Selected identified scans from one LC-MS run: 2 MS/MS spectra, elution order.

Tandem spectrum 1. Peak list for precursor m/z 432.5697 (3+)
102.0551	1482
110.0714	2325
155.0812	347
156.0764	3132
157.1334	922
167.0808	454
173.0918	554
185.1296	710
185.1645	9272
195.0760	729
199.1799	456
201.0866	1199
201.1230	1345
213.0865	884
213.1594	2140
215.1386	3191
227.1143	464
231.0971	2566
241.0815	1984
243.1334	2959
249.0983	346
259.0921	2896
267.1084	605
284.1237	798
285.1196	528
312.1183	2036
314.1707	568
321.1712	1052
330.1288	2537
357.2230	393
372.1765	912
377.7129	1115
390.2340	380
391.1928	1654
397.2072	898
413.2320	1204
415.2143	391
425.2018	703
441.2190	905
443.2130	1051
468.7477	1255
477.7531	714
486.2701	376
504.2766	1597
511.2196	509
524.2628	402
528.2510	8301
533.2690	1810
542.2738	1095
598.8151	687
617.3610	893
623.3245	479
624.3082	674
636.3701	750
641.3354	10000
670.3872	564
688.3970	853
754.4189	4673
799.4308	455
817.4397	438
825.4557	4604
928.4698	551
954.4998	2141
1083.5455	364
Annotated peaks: 156.0764 (y1 +H), 285.1196 (y2 +E), 441.2190 (y3 +R), 528.2510 (y4 +S), 641.3354 (y5 +L), 321.1712 (y5^2), 754.4189 (y6 +L), 377.7129 (y6^2), 825.4557 (y7 +A), 413.2320 (y7^2), 954.4998 (y8 +E), 477.7531 (y8^2), 1083.5455 (y9 +E), 598.8151 (y10^2 +L), 213.1594 (b2 +VL), 267.1084 (y2-H2O), 511.2196 (y4-NH3), 623.3245 (y5-H2O), 624.3082 (y5-NH3), 468.7477 (y8-H2O^2), 533.2690 (y9-H2O^2), 185.1645 (a2), 157.1334 (internal-AL-CO), 173.0918 (internal-EA-CO), 185.1296 (internal-AL), 201.0866 (internal-EA), 201.1230 (internal-LS), 215.1386 (internal-LE-CO), 231.0971 (internal-EE-CO), 241.0815 (internal-EE-H2O), 243.1334 (internal-LE), 259.0921 (internal-EE), 312.1183 (internal-EEA-H2O), 314.1707 (internal-EAL), 330.1288 (internal-EEA), 357.2230 (internal-LSR), 372.1765 (internal-LEE), 443.2130 (internal-LEEA), 102.0551 (imm(E)), 110.0714 (imm(H))
Best match: VLEEALLSREH
Match probability: 99%
Runners-up: none close
Calculated monoisotopic mass: 1294.6881 Da
Bonds covered: 10 of 10

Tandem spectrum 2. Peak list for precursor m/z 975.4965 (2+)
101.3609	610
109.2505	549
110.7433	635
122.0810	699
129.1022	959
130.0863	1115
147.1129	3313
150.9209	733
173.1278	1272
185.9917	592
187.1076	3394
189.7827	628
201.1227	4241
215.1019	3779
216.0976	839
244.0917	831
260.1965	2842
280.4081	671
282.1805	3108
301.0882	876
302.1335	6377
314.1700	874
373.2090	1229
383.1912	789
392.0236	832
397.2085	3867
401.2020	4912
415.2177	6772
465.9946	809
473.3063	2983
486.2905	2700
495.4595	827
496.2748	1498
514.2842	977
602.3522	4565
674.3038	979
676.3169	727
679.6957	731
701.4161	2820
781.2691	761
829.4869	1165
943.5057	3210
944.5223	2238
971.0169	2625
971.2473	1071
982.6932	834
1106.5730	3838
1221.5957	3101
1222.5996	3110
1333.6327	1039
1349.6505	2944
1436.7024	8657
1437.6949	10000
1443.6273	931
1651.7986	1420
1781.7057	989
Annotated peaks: 147.1129 (y1 +K), 260.1965 (y2 +I), 473.3063 (y4 +NV), 602.3522 (y5 +E), 701.4161 (y6 +V), 829.4869 (y7 +Q), 943.5057 (y8 +N), 1106.5730 (y9 +Y), 1221.5957 (y10 +D), 1349.6505 (y11 +Q), 1436.7024 (y12 +S), 201.1227 (b2 +IS), 415.2177 (b4 +VD), 514.2842 (b5 +V), 129.1022 (y1-H2O), 130.0863 (y1-NH3), 282.1805 (b3-H2O), 397.2085 (b4-H2O), 496.2748 (b5-H2O), 173.1278 (a2), 486.2905 (a5), 187.1076 (internal-SV), 215.1019 (internal-VD), 216.0976 (internal-SQ), 244.0917 (internal-QD), 302.1335 (internal-SVD), 314.1700 (internal-VDV), 401.2020 (internal-SVDV), 1222.5996 (y10 iso1), 1437.6949 (y12 iso1)
Best match: ISVDVSQDYNQVENVIK
Match probability: 99%
Runners-up: none close
Calculated monoisotopic mass: 1948.9742 Da
Bonds covered: 13 of 16

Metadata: Species sampled: Homo sapiens. The technique used to fragment the peptides was HCD.